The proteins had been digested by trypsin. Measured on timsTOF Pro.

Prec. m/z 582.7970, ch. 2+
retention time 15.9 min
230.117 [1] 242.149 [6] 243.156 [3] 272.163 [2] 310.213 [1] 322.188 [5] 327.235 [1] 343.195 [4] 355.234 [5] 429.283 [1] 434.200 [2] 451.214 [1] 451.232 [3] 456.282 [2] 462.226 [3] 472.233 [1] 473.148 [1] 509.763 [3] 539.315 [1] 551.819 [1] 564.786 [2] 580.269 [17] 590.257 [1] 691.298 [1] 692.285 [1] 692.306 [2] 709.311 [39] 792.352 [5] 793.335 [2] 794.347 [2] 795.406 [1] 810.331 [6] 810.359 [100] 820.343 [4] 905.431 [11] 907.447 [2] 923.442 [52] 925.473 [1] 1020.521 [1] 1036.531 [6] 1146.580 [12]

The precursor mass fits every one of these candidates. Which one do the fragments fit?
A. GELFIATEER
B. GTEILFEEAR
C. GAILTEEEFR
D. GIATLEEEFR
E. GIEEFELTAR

Answer: C (GAILTEEEFR).

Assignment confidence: high
Labelled peaks: 242.149 -> b3, 322.188 -> y2, 327.235 -> a4, 355.234 -> b4, 434.200 -> y3-NH3, 451.232 -> y3, 456.282 -> b5, 462.226 -> y7++, 509.763 -> y8-H2O++, 580.269 -> y4, 691.298 -> y5-H2O, 692.285 -> y5-NH3, 709.311 -> y5, 792.352 -> y6-H2O, 793.335 -> y6-NH3, 810.359 -> y6, 905.431 -> y7-H2O, 923.442 -> y7, 1036.531 -> y8